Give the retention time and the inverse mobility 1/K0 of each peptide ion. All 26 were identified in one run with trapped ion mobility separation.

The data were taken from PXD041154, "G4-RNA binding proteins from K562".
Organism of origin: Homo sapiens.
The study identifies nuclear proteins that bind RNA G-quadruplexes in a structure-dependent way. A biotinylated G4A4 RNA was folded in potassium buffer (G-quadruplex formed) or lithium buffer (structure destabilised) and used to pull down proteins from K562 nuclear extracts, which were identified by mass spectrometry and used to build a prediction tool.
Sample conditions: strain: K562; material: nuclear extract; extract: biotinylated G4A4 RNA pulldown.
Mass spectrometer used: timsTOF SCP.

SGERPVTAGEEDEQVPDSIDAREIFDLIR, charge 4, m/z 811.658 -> 1/K0 1.001, RT 39.3 min
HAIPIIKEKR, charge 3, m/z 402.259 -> 1/K0 0.744, RT 9.5 min
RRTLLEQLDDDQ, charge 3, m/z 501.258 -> 1/K0 0.704, RT 24.9 min
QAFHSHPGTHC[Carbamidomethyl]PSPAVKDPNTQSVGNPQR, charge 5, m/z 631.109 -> 1/K0 0.910, RT 11.1 min
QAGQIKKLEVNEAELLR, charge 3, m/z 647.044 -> 1/K0 0.930, RT 22.9 min
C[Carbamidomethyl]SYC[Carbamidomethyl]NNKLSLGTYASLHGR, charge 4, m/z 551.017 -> 1/K0 0.860, RT 20.8 min
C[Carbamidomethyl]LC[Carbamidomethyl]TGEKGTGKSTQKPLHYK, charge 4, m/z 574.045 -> 1/K0 0.816, RT 8.0 min
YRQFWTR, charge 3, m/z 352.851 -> 1/K0 0.682, RT 19.3 min
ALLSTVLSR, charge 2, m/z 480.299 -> 1/K0 0.822, RT 28.0 min
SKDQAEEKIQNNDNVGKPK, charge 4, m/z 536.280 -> 1/K0 0.797, RT 8.4 min
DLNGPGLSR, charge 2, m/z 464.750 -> 1/K0 0.775, RT 15.7 min
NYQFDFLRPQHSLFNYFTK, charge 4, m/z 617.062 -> 1/K0 0.885, RT 38.8 min
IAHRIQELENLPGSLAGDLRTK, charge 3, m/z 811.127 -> 1/K0 1.069, RT 29.1 min
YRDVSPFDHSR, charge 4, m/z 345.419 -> 1/K0 0.687, RT 14.6 min
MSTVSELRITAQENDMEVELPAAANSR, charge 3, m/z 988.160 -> 1/K0 0.989, RT 31.0 min
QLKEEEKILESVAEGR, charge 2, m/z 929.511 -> 1/K0 1.164, RT 26.9 min
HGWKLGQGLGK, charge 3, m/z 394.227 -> 1/K0 0.723, RT 16.7 min
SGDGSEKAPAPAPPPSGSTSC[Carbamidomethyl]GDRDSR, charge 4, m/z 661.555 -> 1/K0 0.901, RT 9.6 min
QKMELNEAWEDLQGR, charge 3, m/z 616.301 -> 1/K0 0.802, RT 29.0 min
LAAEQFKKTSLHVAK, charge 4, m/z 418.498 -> 1/K0 0.755, RT 14.0 min
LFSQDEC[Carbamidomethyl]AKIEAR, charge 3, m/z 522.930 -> 1/K0 0.815, RT 18.0 min
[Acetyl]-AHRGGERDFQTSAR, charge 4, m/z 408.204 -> 1/K0 0.752, RT 8.8 min
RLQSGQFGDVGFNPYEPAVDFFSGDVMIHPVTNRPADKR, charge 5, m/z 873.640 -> 1/K0 1.035, RT 37.2 min
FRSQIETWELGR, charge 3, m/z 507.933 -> 1/K0 0.752, RT 25.4 min
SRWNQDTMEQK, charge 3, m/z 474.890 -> 1/K0 0.752, RT 12.7 min
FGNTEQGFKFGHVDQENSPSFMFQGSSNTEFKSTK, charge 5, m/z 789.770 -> 1/K0 1.027, RT 28.1 min